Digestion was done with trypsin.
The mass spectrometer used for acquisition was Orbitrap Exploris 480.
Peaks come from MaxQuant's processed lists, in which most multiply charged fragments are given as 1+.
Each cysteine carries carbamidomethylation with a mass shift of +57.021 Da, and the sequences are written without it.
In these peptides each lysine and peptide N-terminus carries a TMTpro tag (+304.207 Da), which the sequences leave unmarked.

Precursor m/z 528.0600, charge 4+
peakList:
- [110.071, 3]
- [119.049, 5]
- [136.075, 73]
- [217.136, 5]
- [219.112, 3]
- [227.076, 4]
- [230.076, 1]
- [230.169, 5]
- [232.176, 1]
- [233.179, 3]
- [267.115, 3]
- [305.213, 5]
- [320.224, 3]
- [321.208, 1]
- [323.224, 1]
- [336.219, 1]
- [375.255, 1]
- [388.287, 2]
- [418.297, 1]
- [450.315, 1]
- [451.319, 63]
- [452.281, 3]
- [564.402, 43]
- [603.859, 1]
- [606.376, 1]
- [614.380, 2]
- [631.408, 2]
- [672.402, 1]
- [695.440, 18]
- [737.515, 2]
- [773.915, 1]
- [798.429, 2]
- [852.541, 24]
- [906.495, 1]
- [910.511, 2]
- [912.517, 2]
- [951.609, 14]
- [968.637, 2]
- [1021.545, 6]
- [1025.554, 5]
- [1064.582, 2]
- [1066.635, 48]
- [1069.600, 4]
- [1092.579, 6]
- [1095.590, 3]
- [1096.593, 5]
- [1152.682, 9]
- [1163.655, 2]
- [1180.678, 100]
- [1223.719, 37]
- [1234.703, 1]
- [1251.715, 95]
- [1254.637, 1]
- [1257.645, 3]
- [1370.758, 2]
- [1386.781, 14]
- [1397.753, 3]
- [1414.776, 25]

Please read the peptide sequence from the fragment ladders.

The precursor ion (m/z 528.0600, charge 4+) has a neutral mass of 2108.211 Da.

y series from the C-terminal end, starting value H2O + H+ (19.018):
y1 451.319: +432.301 = K(+304.21)
y2 564.402: +113.083 = L/I
y3 695.440: +131.038 = M
Going from the last y ion to the whole peptide (MH+): 1413.78 = an unassigned stretch

Start at 1.007 (a proton) and follow the b series from the N-terminus:
b1 737.515: +736.508 = K(+304.21) with the terminal +304.21
b2 852.541: +115.026 = D
b3 951.609: +99.068 = V
b4 1066.635: +115.026 = D
b5 1180.678: +114.043 = N
b6 1251.715: +71.037 = A
b7 1414.776: +163.061 = Y
Between the last b ion and the whole peptide (MH+ - H2O): 676.43 = an unassigned stretch

Result: KDVDNAYMIK, 2108.212 Da (calculated). The masses do not tell L from I, so that choice is not read from the ladders.

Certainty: near certain, 99%
Annotation: b5 (1180.68) | b6 (1251.72) | Y immonium (136.08) | y1 (451.32) | b4 (1066.64) | y2 (564.40) | a6 (1223.72) | b7 (1414.78) | b2 (852.54) | y3 (695.44) | a7 (1386.78) | b3 (951.61) | a5 (1152.68) | cleaved tag (305.21) | b7-NH3 (1397.75) | b1 (737.52) | y5-NH3 (912.52) | b5-NH3 (1163.66) | DN internal (230.08)